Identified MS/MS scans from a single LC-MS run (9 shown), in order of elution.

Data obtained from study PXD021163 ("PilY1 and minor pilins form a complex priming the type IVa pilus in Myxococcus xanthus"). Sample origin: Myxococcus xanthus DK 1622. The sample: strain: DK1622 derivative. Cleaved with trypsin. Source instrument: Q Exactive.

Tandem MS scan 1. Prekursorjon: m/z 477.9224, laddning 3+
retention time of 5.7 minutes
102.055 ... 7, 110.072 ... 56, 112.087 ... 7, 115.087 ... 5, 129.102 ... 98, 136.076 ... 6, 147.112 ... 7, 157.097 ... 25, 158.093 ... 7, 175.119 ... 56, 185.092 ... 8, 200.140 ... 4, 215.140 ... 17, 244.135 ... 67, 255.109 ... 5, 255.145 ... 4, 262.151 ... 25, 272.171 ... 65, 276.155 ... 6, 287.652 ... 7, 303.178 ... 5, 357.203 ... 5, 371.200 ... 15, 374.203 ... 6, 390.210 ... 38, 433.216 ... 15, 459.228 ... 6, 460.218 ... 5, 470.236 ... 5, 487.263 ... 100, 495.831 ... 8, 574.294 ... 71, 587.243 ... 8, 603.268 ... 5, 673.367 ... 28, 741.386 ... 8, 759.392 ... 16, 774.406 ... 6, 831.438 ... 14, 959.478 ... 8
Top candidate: VGSKTQGTVSPSGAR (prob. 99%)
Modified residues: none
Chemical formula: C58H102N20O22
Share of listed intensity explained: 67%
Observed mass: 1430.745 Da
Fragment annotation: immonium R-NH3 (112.09) | a2 (129.10) | b2 (157.10) | y1-NH3 (158.09) | y1 (175.12) | SP internal (185.09) | y5^2 (244.14) | y6^2 (287.65) | y3 (303.18) | b8-H2O^2 (371.20) | GSKT internal (374.20) | y4 (390.21) | y5-NH3 (470.24) | y5 (487.26) | y6 (574.29) | y7 (673.37) | b8-H2O (741.39) | y8 (774.41) | y9 (831.44)

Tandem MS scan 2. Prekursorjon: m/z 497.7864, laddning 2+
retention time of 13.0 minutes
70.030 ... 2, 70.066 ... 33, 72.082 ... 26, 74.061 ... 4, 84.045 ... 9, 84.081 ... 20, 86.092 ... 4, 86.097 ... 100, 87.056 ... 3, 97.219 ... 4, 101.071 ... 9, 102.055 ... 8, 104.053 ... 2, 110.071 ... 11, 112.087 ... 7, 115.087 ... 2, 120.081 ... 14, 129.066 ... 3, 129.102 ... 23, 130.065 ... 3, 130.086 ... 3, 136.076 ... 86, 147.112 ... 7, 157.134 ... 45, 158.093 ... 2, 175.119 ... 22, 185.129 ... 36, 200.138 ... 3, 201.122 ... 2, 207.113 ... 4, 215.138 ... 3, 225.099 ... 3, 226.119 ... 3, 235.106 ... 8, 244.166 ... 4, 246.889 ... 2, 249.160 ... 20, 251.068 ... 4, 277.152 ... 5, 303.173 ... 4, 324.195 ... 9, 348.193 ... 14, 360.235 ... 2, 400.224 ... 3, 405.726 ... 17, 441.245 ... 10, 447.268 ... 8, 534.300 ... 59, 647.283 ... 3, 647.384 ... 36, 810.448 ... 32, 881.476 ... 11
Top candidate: LAYLSSGKR (prob. 99%)
Modified residues: none
Chemical formula: C44H75N13O13
Share of listed intensity explained: 72%
Observed mass: 993.558 Da
Fragment annotation: immonium K-NH3 (84.08) | immonium L/I (86.10) | immonium R-NH3 (112.09) | immonium Y (136.08) | a2 (157.13) | y1-NH3 (158.09) | y1 (175.12) | b2 (185.13) | LS internal (201.12) | AY-CO internal (207.11) | AY internal (235.11) | YL-CO internal (249.16) | YL internal (277.15) | y6^2 (324.20) | b3 (348.19) | y3 (360.24) | y7^2 (405.73) | y8^2 (441.25) | y4 (447.27) | y5 (534.30) | y6 (647.38) | y7 (810.45)

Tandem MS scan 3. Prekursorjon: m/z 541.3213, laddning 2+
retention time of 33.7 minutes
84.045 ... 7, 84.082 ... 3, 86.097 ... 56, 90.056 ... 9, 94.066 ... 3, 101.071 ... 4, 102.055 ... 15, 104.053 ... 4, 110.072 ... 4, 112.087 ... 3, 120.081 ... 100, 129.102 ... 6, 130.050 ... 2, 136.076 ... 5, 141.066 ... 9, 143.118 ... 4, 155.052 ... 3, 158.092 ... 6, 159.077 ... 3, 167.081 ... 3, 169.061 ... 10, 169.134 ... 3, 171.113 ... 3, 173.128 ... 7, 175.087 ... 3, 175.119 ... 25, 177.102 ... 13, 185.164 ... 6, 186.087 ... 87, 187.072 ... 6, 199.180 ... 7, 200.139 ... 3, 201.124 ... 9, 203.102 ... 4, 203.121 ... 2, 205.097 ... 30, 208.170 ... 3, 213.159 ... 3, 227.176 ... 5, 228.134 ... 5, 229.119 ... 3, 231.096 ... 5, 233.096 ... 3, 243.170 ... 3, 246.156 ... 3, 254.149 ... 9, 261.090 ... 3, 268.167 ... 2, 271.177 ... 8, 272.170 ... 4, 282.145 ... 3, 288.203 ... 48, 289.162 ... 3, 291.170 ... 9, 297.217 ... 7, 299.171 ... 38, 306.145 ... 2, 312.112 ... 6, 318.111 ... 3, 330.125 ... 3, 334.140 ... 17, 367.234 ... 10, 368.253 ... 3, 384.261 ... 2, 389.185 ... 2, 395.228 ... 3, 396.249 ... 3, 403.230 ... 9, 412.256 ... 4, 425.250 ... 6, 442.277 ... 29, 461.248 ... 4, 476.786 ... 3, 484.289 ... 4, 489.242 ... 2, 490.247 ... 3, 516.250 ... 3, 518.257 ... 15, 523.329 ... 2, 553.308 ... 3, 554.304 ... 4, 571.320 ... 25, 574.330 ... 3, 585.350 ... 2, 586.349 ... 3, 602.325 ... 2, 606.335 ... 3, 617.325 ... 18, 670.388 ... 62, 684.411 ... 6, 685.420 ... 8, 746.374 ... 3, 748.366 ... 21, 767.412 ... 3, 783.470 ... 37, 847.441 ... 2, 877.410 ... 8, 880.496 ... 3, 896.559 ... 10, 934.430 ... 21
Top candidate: ANLLVEPVAR (prob. 99%)
Modified residues: none
Chemical formula: C48H84N14O14
Share of listed intensity explained: 48%
Observed mass: 1080.628 Da
Fragment annotation: immonium E-H2O (84.05) | immonium L/I (86.10) | immonium E (102.06) | immonium R-NH3 (112.09) | VA-CO internal (143.12) | a2 (158.09) | b2-NH3 (169.06) | VA internal (171.11) | y1 (175.12) | LV-CO internal (185.16) | b2 (186.09) | LL-CO internal (199.18) | NL-CO internal (200.14) | VE-CO internal (201.12) | LV internal (213.16) | LL internal (227.18) | NL internal (228.13) | VE internal (229.12) | y2 (246.16) | PVA internal (268.17) | a3 (271.18) | b3-NH3 (282.15) | b3 (299.17) | a4 (384.26) | b4-NH3 (395.23) | b4 (412.26) | y4-NH3 (425.25) | y4 (442.28) | y5-H2O (553.31) | y5 (571.32) | y6 (670.39) | y7 (783.47) | y8 (896.56)
Probably mixed in: FGEMVDDLR [z=2] - b2 (205.10) | y2 (288.20) | b3 (334.14) | y3 (403.23) | y4 (518.26) | y5 (617.33) | y6 (748.37) | y7 (877.41) | y8 (934.43)

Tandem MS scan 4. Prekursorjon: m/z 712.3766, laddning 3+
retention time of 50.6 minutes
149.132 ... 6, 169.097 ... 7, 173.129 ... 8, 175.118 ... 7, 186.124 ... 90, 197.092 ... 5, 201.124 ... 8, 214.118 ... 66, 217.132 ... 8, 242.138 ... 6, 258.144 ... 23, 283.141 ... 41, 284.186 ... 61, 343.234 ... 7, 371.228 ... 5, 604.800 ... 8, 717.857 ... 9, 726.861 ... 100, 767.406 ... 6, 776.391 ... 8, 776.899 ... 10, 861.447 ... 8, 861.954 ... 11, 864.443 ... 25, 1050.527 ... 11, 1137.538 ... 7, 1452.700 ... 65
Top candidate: NVSIGLVPFASWHTVASHGR (prob. 90%)
Modified residues: none
Chemical formula: C97H147N29O26
Share of listed intensity explained: 82%
Observed mass: 2134.108 Da
Fragment annotation: SI-CO internal (173.13) | y1 (175.12) | a2 (186.12) | b2-NH3 (197.09) | SI internal (201.12) | b2 (214.12) | SIG internal (258.14) | b3-H2O (283.14) | SIGL internal (371.23) | y11^2 (604.80) | y13-H2O^2 (717.86) | y13^2 (726.86) | y14^2 (776.39) | y14^2 isotope (776.90) | y16^2 (861.45) | y16^2 isotope (861.95) | y8 (864.44) | y9 (1050.53) | y13 (1452.70)

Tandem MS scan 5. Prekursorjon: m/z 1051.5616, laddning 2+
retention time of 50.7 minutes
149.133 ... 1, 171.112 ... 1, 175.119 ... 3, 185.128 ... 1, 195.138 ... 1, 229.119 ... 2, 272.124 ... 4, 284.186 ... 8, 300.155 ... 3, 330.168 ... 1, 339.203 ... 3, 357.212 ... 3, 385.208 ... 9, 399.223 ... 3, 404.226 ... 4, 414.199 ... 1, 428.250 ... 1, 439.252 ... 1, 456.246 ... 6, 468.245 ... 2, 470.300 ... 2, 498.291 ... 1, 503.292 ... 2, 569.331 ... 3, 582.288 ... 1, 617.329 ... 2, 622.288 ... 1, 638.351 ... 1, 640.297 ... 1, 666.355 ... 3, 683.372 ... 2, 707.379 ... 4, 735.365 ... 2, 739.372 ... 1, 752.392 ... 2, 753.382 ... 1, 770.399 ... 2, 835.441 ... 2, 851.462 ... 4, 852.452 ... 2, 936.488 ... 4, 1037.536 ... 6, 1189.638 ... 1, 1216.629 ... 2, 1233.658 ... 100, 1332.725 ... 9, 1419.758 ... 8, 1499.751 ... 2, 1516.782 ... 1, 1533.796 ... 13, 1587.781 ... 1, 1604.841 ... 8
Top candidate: IGVDLANSVPVTTQGFVTQR (prob. 99%)
Modified residues: none
Chemical formula: C92H152N26O30
Share of listed intensity explained: 84%
Observed mass: 2101.109 Da
Fragment annotation: b2 (171.11) | y1 (175.12) | LA internal (185.13) | DL internal (229.12) | GVD internal (272.12) | DLA internal (300.16) | a4 (357.21) | b4 (385.21) | VDLA internal (399.22) | y3 (404.23) | DLAN internal (414.20) | a5 (470.30) | b5 (498.29) | y4 (503.29) | b6 (569.33) | y11^2 (617.33) | b7 (683.37) | y6 (707.38) | b8-H2O (752.39) | b8-NH3 (753.38) | b8 (770.40) | y7 (835.44) | b9-H2O (851.46) | b9-NH3 (852.45) | y8 (936.49) | y9 (1037.54) | y11-NH3 (1216.63) | y11 (1233.66) | y12 (1332.73) | y13 (1419.76) | y14-NH3 (1516.78) | y14 (1533.80) | y15 (1604.84)

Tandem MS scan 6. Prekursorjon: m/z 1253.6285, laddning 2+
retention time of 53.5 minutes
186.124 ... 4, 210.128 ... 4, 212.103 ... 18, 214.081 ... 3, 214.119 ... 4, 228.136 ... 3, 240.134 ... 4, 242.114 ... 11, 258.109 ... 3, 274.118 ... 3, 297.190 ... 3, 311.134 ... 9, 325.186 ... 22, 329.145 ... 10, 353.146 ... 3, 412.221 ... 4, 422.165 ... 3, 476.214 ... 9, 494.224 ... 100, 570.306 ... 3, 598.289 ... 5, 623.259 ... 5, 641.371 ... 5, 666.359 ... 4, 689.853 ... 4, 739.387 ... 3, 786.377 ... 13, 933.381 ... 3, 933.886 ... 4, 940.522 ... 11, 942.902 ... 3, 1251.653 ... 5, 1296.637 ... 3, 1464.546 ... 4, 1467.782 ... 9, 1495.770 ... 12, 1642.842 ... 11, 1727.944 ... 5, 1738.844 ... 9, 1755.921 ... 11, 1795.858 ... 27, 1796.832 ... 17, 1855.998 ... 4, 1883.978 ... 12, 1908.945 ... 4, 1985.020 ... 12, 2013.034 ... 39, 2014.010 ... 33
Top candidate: NVTLGRPTTPEETVFLQEPGSSF (prob. 90%)
Modified residues: none
Chemical formula: C111H172N28O38
Share of listed intensity explained: 56%
Observed mass: 2505.242 Da
Fragment annotation: a2 (186.12) | b2 (214.12) | PGS internal (242.11) | QE internal (258.11) | PGSS internal (329.15) | y5-H2O (476.21) | y5 (494.22) | y6 (623.26) | b6 (641.37) | b13-H2O^2 (689.85) | b14-H2O^2 (739.39) | b9 (940.52) | a14 (1467.78) | b14 (1495.77) | b15 (1642.84) | b16 (1755.92) | a17 (1856.00) | b17 (1883.98) | a18 (1985.02) | b18 (2013.03)

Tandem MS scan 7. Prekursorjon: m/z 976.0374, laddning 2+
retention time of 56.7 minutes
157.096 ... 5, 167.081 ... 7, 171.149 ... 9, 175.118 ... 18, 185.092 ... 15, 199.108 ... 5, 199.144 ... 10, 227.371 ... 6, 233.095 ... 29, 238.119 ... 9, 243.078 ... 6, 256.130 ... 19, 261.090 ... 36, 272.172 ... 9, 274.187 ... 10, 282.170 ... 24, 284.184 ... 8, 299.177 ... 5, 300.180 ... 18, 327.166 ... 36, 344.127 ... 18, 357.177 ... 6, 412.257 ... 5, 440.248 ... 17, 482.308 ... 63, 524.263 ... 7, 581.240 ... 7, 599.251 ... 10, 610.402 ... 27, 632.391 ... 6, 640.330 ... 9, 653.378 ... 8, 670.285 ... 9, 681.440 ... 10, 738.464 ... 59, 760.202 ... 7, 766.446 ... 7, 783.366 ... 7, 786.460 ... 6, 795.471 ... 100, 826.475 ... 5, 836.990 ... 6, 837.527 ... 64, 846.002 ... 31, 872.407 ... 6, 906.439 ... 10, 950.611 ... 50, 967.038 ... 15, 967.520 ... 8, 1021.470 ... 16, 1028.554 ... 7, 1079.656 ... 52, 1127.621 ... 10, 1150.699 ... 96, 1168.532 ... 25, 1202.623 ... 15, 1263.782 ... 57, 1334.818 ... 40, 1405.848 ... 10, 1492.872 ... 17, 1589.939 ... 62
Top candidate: EMTPSAALAEIVGAKPLPR (prob. 99%)
Modified residues: none
Chemical formula: C86H147N23O26S
Share of listed intensity explained: 82%
Observed mass: 1950.060 Da
Fragment annotation: VG internal (157.10) | PS-H2O internal (167.08) | y1 (175.12) | PS internal (185.09) | TP internal (199.11) | a2 (233.10) | PSA-H2O internal (238.12) | b2-H2O (243.08) | PSA internal (256.13) | b2 (261.09) | y2 (272.17) | PSAA internal (327.17) | b3-H2O (344.13) | TPSA internal (357.18) | PSAAL internal (440.25) | y4 (482.31) | b6-H2O (599.25) | y5 (610.40) | y12^2 (632.39) | b7-H2O (670.29) | y6 (681.44) | y7 (738.46) | b8-H2O (783.37) | y16-H2O^2 (786.46) | y16^2 (795.47) | y17-H2O^2 (836.99) | y8 (837.53) | y17^2 (846.00) | b9 (872.41) | y9 (950.61) | p-H2O^2 (967.04) | p-NH3^2 (967.52) | y10 (1079.66) | y11 (1150.70) | y12 (1263.78) | y13 (1334.82) | y14 (1405.85) | y15 (1492.87) | y16 (1589.94)

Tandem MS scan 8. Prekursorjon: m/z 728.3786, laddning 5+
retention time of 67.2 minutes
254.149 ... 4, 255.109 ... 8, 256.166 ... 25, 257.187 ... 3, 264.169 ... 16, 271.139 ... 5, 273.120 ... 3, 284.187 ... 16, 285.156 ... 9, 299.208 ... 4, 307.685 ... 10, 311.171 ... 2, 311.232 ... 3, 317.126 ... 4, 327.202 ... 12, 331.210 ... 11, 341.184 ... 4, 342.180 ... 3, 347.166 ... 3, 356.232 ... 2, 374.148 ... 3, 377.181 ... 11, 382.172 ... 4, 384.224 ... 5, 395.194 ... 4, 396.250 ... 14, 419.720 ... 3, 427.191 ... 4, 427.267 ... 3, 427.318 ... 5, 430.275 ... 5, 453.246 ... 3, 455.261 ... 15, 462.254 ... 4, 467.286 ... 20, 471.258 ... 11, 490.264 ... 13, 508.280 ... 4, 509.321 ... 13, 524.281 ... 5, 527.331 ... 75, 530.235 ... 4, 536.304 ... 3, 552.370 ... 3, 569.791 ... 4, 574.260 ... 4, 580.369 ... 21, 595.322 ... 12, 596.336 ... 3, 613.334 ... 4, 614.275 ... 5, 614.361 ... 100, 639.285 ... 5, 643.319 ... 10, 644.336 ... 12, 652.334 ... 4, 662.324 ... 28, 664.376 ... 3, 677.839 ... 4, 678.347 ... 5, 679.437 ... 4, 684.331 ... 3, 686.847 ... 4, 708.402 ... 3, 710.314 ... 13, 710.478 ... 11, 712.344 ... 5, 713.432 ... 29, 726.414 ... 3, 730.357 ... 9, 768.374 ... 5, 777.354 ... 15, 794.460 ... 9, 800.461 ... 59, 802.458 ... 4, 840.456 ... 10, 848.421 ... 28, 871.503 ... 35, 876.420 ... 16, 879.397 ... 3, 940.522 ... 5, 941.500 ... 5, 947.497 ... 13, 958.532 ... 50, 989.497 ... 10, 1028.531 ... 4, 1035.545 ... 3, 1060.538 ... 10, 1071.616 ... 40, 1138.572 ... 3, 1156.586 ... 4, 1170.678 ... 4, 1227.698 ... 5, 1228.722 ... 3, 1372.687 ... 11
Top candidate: LAAAGAGTLNTSQFSYVGQSLGGMQGVLSASVSPVVGR (prob. 99%)
Modified residues: none
Chemical formula: C157H257N45O52S
Share of listed intensity explained: 59%
Observed mass: 3636.857 Da
Fragment annotation: GQS-H2O internal (255.11) | b3 (256.17) | y5^2 (264.17) | AAAG internal (271.14) | GQS internal (273.12) | VGQ internal (285.16) | a4 (299.21) | y6^2 (307.69) | GMQ internal (317.13) | b4 (327.20) | y3 (331.21) | GGMQ internal (374.15) | b5 (384.22) | a6 (427.27) | y4 (430.28) | b6 (455.26) | y10-NH3^2 (471.26) | y5 (527.33) | y11^2 (536.30) | b8-H2O (595.32) | b8 (613.33) | y6 (614.36) | b9-H2O (708.40) | y7 (713.43) | b9 (726.41) | y8 (800.46) | b10 (840.46) | y9 (871.50) | y10-H2O (940.52) | b11 (941.50) | y10 (958.53) | b12 (1028.53) | y11 (1071.62) | b13-H2O (1138.57) | b13 (1156.59) | y12 (1170.68) | y13 (1227.70) | b15-H2O (1372.69)

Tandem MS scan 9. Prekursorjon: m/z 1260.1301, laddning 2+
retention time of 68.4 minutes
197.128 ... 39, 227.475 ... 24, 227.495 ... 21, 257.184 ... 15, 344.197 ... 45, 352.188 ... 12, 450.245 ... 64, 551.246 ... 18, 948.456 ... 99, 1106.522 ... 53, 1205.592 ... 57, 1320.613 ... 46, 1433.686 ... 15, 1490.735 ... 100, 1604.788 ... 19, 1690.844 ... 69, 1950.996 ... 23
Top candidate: EDGAPVFLSLGLDVGTPGGTADAFGR (prob. 90%)
Modified residues: none
Chemical formula: C111H171N29O38
Share of listed intensity explained: 87%
Observed mass: 2518.246 Da
Fragment annotation: PV internal (197.13) | PVF internal (344.20) | y4 (450.25) | b6-H2O (551.25) | y10 (948.46) | y12 (1106.52) | y13 (1205.59) | y14 (1320.61) | y15 (1433.69) | y16 (1490.74) | y18 (1690.84) | y20 (1951.00)